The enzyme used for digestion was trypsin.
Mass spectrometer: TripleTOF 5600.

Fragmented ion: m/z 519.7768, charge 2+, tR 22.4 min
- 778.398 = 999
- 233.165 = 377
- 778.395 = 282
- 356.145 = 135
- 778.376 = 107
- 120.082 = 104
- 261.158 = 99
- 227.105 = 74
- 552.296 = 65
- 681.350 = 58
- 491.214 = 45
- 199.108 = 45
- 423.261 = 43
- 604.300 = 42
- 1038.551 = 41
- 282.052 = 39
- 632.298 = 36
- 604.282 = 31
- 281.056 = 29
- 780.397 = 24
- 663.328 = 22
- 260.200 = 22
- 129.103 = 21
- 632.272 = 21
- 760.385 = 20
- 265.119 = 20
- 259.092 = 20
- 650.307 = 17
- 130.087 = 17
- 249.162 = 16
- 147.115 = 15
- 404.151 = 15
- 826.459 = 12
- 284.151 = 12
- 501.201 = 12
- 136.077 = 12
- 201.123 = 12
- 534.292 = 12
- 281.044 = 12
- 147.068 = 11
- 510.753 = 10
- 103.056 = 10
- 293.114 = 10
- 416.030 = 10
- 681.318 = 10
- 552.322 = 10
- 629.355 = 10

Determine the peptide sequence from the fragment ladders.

A neutral mass of 1037.539 Da follows from the precursor at m/z 519.7768 with charge 2+.

Stepping through the y ions from the C-terminus, beginning from water plus a proton (19.018):
y1 147.115: +128.097 = K
y2 260.200: +113.085 = L/I
y3 423.261: +163.061 = Y
y4 552.296: +129.035 = E
y5 681.350: +129.054 = E
y6 778.398: +97.048 = P
MH+ - last y ion: 260.15 = a gap (could be F + L/I, in either order)

Combined: {260.15}PEEYLK. These steps give only the mass of each gap. Leu and Ile weigh the same, so both are written L.

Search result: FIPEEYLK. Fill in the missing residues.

FI accounts for the 260.15 gap (calc. 260.152).
Its calculated mass is 1037.543 Da, and the precursor gives 1037.539.

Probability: 99%
Annotated peaks:
y(1): 147.115
y(2): 260.200
y(3): 423.261
y(4): 552.296
y(5): 681.350
y(6): 778.398
b(2): 261.158
y(1)-H2O: 129.103
y(1)-NH3: 130.087
y(4)-H2O: 534.292
y(5)-H2O: 663.328
y(6)-H2O: 760.385
a(2): 233.165
precursor: 1038.551
internal PE-CO: 199.108
internal PE: 227.105
internal EE: 259.092
internal EY-CO: 265.119
internal EY: 293.114
internal PEE: 356.145
internal PEEYL: 632.298
imm. F: 120.082
imm. Y: 136.077